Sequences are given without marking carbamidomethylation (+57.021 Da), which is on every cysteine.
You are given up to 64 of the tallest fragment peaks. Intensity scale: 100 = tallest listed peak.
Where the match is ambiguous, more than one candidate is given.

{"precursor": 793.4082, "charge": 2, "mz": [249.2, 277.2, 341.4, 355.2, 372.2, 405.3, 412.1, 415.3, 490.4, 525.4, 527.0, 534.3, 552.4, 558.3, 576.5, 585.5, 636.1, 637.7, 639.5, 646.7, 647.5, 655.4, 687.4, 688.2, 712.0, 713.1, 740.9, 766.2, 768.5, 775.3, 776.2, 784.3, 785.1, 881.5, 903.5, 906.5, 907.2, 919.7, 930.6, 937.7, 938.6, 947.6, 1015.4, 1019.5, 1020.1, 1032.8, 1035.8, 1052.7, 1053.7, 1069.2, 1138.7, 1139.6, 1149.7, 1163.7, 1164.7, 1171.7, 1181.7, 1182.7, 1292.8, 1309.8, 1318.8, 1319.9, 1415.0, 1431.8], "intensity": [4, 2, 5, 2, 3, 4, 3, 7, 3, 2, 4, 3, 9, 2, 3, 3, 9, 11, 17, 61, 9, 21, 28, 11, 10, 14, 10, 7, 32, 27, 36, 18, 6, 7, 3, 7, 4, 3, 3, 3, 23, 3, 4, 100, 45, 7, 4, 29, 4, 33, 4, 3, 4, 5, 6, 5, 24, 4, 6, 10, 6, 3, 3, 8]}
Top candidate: YLQENGIESHFIK[Label:13C(6)15N(2)]
Match confidence: 99%
Modifications: a heavy SILAC label on K13 | Intensity explained: 49% | Protein's organism: Staphylococcus aureus | Order not shown by the fragments: none
Matched peaks: 277.2 -> b2+; 405.3 -> b3+; 415.3 -> y3+; 527.0 -> y9++; 534.3 -> b4+; 552.4 -> y4+; 639.5 -> y5+; 646.7 -> y11-H2O++; 655.4 -> y11++; 687.4 -> b6-H2O+; 688.2 -> b6-H2O+ isotope; 712.0 -> y12++; 768.5 -> y6+; 784.3 -> prec-H2O++; 881.5 -> y7+; 930.6 -> b8-NH3+; 938.6 -> y8+; 947.6 -> b8+; 1052.7 -> y9+; 1053.7 -> y9+ isotope; 1163.7 -> y10-H2O+; 1164.7 -> y10-NH3+; 1171.7 -> b10+; 1181.7 -> y10+; 1182.7 -> y10+ isotope; 1292.8 -> y11-NH3+; 1309.8 -> y11+; 1318.8 -> b11+; 1319.9 -> b11+ isotope; 1431.8 -> b12+

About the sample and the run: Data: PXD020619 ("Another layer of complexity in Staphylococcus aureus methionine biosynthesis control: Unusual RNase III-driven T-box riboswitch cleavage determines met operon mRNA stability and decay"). The sample under study is from Staphylococcus aureus subsp. aureus str. Newman. Recorded for this sample: strain: Newman; material: cells; medium: chemically defined medium without methionine; treatment: methionine addition after methionine deprivation; dose: 10 mM methionine. The peptides come from proteins digested with trypsin. Fragments were measured at unit resolution, so match them within 0.5 m/z.